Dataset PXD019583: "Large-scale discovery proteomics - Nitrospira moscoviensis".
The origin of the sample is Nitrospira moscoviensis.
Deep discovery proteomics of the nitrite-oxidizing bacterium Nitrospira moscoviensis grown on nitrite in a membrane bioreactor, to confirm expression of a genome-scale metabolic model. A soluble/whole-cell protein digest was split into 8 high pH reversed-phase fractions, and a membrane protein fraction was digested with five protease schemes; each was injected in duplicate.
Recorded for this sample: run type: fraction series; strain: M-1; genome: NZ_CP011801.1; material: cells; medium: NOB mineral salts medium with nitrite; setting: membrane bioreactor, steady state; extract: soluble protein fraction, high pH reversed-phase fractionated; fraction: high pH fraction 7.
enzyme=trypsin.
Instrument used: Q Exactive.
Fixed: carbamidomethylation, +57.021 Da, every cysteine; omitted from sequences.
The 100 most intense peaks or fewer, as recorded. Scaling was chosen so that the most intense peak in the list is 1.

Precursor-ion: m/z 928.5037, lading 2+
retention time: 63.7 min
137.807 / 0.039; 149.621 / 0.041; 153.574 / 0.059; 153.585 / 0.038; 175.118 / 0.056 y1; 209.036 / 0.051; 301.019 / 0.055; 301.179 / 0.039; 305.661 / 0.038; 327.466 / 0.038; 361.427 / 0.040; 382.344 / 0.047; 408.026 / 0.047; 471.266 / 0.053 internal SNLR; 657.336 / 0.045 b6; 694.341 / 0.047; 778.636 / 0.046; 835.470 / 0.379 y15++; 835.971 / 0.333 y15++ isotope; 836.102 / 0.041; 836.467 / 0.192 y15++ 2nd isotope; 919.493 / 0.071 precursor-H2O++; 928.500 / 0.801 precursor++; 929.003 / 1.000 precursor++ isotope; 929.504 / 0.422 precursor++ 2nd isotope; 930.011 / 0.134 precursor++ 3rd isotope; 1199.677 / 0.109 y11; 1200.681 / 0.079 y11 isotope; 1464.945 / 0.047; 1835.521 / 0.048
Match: ADSNLRPIPVVMLTSSR [tentative, 60%]
Observed mass: 1854.993 Da